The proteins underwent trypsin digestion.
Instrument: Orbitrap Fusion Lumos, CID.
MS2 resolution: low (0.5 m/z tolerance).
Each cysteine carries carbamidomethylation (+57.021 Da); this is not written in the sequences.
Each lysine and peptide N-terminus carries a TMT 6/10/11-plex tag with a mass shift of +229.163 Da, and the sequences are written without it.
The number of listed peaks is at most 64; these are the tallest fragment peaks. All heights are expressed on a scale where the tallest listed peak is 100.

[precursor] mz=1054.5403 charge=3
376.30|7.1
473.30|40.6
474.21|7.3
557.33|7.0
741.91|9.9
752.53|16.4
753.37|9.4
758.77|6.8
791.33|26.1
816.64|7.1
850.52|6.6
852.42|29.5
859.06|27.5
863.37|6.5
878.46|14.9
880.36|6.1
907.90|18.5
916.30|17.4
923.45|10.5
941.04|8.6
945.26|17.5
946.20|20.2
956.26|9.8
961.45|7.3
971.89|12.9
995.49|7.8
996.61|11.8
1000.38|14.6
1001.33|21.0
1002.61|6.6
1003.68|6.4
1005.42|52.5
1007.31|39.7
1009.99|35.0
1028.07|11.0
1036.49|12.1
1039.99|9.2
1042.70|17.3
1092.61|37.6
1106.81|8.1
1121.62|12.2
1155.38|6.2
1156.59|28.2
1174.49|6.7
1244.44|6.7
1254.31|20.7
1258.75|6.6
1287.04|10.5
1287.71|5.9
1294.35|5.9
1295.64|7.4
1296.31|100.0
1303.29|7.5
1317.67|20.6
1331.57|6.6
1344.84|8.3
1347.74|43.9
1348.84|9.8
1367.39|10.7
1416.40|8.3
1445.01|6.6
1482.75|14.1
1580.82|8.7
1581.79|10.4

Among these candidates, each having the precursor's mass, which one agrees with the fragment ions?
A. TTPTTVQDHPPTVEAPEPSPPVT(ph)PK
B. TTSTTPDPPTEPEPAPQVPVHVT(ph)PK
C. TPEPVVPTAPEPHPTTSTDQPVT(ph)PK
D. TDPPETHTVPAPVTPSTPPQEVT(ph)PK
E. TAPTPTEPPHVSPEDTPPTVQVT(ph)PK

C, TPEPVVPTAPEPHPTTSTDQPVT(ph)PK. b and y ions with a match: 9 for A, 6 for B, 25 for C, 8 for D and 10 for E.

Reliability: almost certain
Peaks accounted for: 376.30 is y1, 473.30 is y2, 474.21 is y2 isotope, 557.33 is b3, 741.91 is y12-98^2, 752.53 is y5-98, 791.33 is b13^2 or y12^2, 850.52 is y5, 852.42 is b6, 880.36 is y6-98, 907.90 is y14^2, 923.45 is y15-98^2, 941.04 is b16^2, 961.45 is y6-17, 995.49 is y7-98, 1007.31 is y17-98^2, 1092.61 is b19^2, 1106.81 is y19-98^2 or y18^2, 1121.62 is b9, 1155.38 is y19^2, 1156.59 is b20^2, 1294.35 is y22-18^2, 1296.31 is b23-98^2, 1303.29 is y22^2, 1344.84 is b24-98^2, 1347.74 is b11, 1348.84 is b11 isotope, 1367.39 is y24-98^2 or y23^2, 1416.40 is y24^2, 1445.01 is b12, 1482.75 is y12-98, 1580.82 is y12, 1581.79 is b13